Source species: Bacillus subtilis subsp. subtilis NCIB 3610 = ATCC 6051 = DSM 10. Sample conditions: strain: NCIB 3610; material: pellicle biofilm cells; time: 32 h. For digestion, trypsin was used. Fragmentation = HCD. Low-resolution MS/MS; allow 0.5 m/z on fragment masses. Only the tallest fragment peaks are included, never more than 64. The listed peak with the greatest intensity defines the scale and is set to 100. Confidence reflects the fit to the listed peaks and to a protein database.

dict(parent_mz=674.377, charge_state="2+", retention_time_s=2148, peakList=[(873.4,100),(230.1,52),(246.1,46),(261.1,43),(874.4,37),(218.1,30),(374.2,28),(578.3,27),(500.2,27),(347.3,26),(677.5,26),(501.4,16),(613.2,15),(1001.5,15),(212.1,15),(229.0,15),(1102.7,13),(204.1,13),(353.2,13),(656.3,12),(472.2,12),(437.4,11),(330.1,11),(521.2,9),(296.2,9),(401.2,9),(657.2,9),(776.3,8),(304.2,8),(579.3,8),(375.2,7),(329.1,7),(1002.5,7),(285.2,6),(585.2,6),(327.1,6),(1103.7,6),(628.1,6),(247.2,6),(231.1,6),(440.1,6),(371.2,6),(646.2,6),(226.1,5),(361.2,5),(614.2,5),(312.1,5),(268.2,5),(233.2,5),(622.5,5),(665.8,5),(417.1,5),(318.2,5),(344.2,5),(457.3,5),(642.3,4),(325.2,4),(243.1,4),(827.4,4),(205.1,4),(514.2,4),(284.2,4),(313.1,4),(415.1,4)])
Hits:
1. NMTKPVVGFIGGK (99%)
Modifications: none; Calculated monoisotopic mass: 1346.7380 Da; Backbone bonds with an ion: 10 of 12; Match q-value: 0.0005; Protein: Succinate--CoA ligase [ADP-forming] subunit alpha (sucD, P80865); Residues: 225-237; Taxon: Bacillus subtilis; Observed mass: 1346.739 Da
Ions assigned: 873.4 [y_9+], 246.1 [b_2+], 261.1 [y_3+], 874.4 [y_9+ iso1], 218.1 [a_2+], 374.2 [y_4+], 578.3 [y_6+], 347.3 [b_3+], 677.5 [y_7+], 1001.5 [y_10+], 229.0 [b_2-NH3+], 1102.7 [y_11+], 204.1 [y_2+], 437.4 [y_9++], 330.1 [b_3-NH3+], 521.2 [y_5+], 776.3 [y_8+], 579.3 [y_6+ iso1], 375.2 [y_4+ iso1], 329.1 [b_3-H2O+], 1002.5 [y_10+ iso1], 1103.7 [y_11+ iso1], 457.3 [b_4-H2O+], 243.1 [y_3-H2O+], 827.4 [b_8+]